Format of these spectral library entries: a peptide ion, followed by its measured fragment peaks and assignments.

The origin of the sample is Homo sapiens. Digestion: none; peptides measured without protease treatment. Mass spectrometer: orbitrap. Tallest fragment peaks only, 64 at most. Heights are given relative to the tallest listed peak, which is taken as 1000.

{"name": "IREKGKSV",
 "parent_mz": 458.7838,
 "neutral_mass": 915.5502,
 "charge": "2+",
 "peak_mz": [916.555, 712.447, 817.486, 129.103, 84.081, 763.459, 799.480, 205.119, 898.546, 72.081, 136.076, 86.097, 70.065, 186.124, 527.329, 159.113, 781.472, 584.351, 110.072, 187.108, 601.379, 870.555, 118.087, 253.166, 404.571, 392.765, 378.768, 182.081, 345.145, 399.230, 270.193, 566.340, 377.241, 84.045, 598.423, 204.049, 390.236, 348.214, 141.102, 441.271, 345.176, 115.087, 112.087, 695.424, 383.756, 180.114, 401.772, 450.270, 226.156, 240.134],
 "relInt": [1000, 682, 314, 286, 190, 182, 177, 154, 148, 122, 112, 94, 69, 64, 64, 55, 55, 49, 45, 42, 41, 40, 38, 38, 31, 28, 24, 24, 21, 20, 19, 19, 18, 17, 17, 16, 15, 15, 15, 14, 14, 14, 13, 12, 12, 12, 12, 11, 10, 10],
 "annotation": ["prec", "b6", "", "", "K-NH3 immonium", "", "b7", "y2", "", "V immonium", "", "L/I immonium", "", "", "b4", "", "b7-H2O", "b5", "", "y2-H2O", "", "", "y1", "b2-NH3", "", "", "", "", "", "", "b2", "b5-H2O", "", "E-H2O immonium", "", "", "y4", "b6-NH3^2", "", "", "", "", "R-NH3 immonium", "b6-NH3", "", "", "", "prec-NH3^2", "", ""]}
ID confidence: 99%

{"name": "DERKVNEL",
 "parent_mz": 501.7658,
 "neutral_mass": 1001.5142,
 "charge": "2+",
 "peak_mz": [1002.528, 889.438, 86.097, 887.496, 243.135, 742.384, 871.428, 72.082, 610.331, 725.352, 84.082, 628.344, 129.103, 985.502, 843.428, 132.102, 102.056, 529.274, 244.094, 956.519, 88.040, 217.083, 872.420, 338.184, 70.066, 401.179, 87.056, 136.076, 869.486, 84.045, 197.129, 600.349, 854.399, 70.028, 758.444, 756.395, 245.076, 427.708, 627.360, 187.145, 110.072, 808.394, 216.098, 939.491, 418.700, 739.383, 226.083, 640.304, 841.490, 201.125, 303.146, 199.072, 837.390, 204.049, 74.061, 356.196, 218.048, 513.313, 387.707, 413.706, 427.214, 329.087, 261.145, 492.762],
 "relInt": [1000, 369, 347, 282, 277, 270, 260, 236, 218, 207, 205, 191, 183, 177, 164, 158, 146, 131, 131, 131, 121, 112, 100, 97, 92, 89, 89, 88, 87, 84, 78, 75, 74, 67, 67, 63, 62, 60, 59, 58, 57, 55, 54, 53, 52, 50, 47, 43, 40, 39, 38, 38, 38, 36, 36, 35, 32, 31, 31, 30, 30, 29, 29, 27],
 "annotation": ["prec", "", "L/I immonium", "y7", "y2-H2O", "b6", "b7", "V immonium", "b5-H2O", "", "K-NH3 immonium", "b5", "", "", "a7", "y1", "E immonium", "b4", "internal NE", "", "a1", "a2", "", "", "", "b3", "N immonium", "", "y7-H2O", "E-H2O immonium", "", "a5", "b7-NH3", "", "", "", "b2", "b7-NH3^2", "", "", "", "", "internal NE-CO", "", "", "", "internal NE-H2O", "", "", "", "", "", "", "", "", "", "", "internal ERKV", "", "", "b7-H2O^2", "", "y2", "prec-H2O^2"]}
ID confidence: 99%

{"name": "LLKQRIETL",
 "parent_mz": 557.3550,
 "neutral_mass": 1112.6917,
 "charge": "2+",
 "peak_mz": [887.532, 86.097, 129.102, 136.076, 199.181, 759.438, 84.081, 1113.710, 1000.620, 110.072, 182.082, 881.557, 233.150, 227.175, 536.248, 1567.753, 132.102, 1396.652, 631.377, 655.392, 120.081, 982.600, 84.045, 756.433, 119.050, 242.186, 165.055, 136.063, 91.055, 871.424, 869.505, 226.119, 742.412, 435.760, 101.072, 1730.801, 102.056, 499.756, 741.419, 728.421, 223.107, 215.139, 369.261, 87.056, 88.040, 639.430, 670.813, 1379.621, 129.066, 187.144, 774.443, 112.087, 173.128, 231.097, 861.401, 157.108, 435.266, 185.092, 501.316, 143.118, 487.250, 984.507, 147.044, 477.807],
 "relInt": [1000, 989, 819, 658, 500, 428, 422, 223, 187, 147, 121, 117, 115, 99, 98, 97, 96, 92, 91, 82, 67, 63, 58, 55, 53, 53, 49, 47, 47, 45, 44, 42, 36, 36, 36, 35, 34, 33, 33, 33, 32, 31, 31, 30, 29, 29, 26, 24, 23, 23, 22, 22, 22, 21, 21, 21, 21, 20, 20, 20, 18, 17, 16, 16],
 "annotation": ["y7", "L/I immonium", "", "", "a2", "y6", "K-NH3 immonium", "", "y8", "", "", "b7", "y2", "b2", "", "", "y1", "", "y5", "", "", "b8", "E-H2O immonium", "", "", "internal LK", "", "", "", "", "", "", "y6-NH3", "y7-NH3^2", "Q immonium", "", "E immonium", "", "y6-H2O", "", "", "y2-H2O", "", "", "", "b5", "", "", "", "", "", "R-NH3 immonium", "", "internal ET", "", "", "y7-H2O^2", "", "", "", "", "", "", ""]}
ID confidence: 99%